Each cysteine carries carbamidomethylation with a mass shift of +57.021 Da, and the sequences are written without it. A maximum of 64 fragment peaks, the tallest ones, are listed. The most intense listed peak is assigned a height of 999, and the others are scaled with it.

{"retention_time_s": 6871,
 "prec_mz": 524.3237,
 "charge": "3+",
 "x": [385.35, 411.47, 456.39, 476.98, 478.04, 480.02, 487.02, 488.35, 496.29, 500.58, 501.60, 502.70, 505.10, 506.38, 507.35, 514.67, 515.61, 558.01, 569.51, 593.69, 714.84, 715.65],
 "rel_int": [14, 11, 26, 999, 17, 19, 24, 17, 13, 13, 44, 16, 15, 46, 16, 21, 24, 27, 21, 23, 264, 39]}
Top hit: VKFCLLGALLAPIR [tentative]
Precursor neutral mass: 1569.949 Da
Peak assignments: 456.39 (y4+) | 569.51 (y5+ +L)

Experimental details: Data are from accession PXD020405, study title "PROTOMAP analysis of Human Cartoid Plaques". The origin of the sample is Homo sapiens. Experimental condition: material: carotid atherosclerotic plaque tissue; clinical group: carotid atherosclerosis; method: SDS-PAGE in-gel tryptic digest, label-free LC-MS/MS; fraction: gel band 3. Proteolysis was carried out with trypsin. Ions fragmented via CID. Fragment tolerance: 0.5 m/z.